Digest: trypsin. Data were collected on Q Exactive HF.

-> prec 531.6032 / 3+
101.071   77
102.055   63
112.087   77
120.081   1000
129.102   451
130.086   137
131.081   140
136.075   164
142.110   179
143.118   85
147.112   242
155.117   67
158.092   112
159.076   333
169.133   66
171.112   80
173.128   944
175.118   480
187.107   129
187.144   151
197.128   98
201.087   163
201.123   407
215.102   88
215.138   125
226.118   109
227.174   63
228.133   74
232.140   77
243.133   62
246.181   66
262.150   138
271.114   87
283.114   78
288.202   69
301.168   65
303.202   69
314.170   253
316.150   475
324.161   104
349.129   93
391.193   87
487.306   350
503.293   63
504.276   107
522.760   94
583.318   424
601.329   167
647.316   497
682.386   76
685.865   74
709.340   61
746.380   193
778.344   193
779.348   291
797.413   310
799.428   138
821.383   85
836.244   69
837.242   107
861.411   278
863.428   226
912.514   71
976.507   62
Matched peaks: {"y1-H2O": 129.102, "b2": 159.076, "y1": 147.112, "y8": 863.428, "y14^2": 746.380, "a2": 131.081, "y8-CH4SO": 799.428, "y1-NH3": 130.086, "y9-CH4SO": 912.514, "y3": 303.202, "y2": 246.181, "immonium E": 102.055, "y9": 976.507}
Top hit: TGNTDKLGM[+15.9949]ENIGVK
Estimated probability: 90%
Modifications: oxidation on M9
Formula: C65H113N19O25S
Matched intensity: 19%
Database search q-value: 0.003
Stretches of unproven order: N3-K6, G8-I12